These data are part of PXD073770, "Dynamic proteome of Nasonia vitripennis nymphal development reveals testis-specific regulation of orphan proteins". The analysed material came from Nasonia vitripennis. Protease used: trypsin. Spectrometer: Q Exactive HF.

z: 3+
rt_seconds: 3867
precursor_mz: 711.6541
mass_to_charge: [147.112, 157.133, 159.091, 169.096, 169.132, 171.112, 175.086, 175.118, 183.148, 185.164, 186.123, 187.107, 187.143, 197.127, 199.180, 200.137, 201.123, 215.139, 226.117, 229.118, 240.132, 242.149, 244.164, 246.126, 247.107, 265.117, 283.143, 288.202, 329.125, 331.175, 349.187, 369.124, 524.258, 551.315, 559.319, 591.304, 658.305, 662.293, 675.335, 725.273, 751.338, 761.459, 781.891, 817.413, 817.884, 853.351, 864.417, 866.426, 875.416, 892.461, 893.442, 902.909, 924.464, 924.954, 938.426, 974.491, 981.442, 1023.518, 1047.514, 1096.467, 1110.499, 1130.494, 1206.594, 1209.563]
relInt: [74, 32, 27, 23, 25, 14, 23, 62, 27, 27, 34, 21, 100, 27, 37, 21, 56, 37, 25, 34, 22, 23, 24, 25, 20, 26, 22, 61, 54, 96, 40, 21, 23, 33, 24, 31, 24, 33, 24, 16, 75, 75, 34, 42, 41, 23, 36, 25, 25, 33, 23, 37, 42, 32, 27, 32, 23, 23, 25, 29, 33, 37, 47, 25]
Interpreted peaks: 331.175 [y2-18], 147.112 [y1], 329.125 [b3], 349.187 [y2], 902.909 [y14^2], 662.293 [b6], 1096.467 [y8], 938.426 [y15^2], 159.091 [imm W], 1209.563 [y9], 658.305 [y16^3], 981.442 [y7], 853.351 [y6]
Possible identities:
1. C(+57.02)PAGLYFDIDKQTC(+57.02)DW(+15.99)K (good, 90%)
Modified residues: carbamidomethylation on C1, carbamidomethylation on C14 and oxidation on W16; Elemental formula: C94H137N23O30S2; Theoretical neutral mass: 2131.9343 Da; Share of listed intensity explained: 23%; Backbone bonds with an ion: 10 of 16; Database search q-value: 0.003; Organism: Nasonia vitripennis; Precursor neutral mass: 2131.940 Da; Order not shown by the fragments: G4-Y6, F7-D8, Q12-D15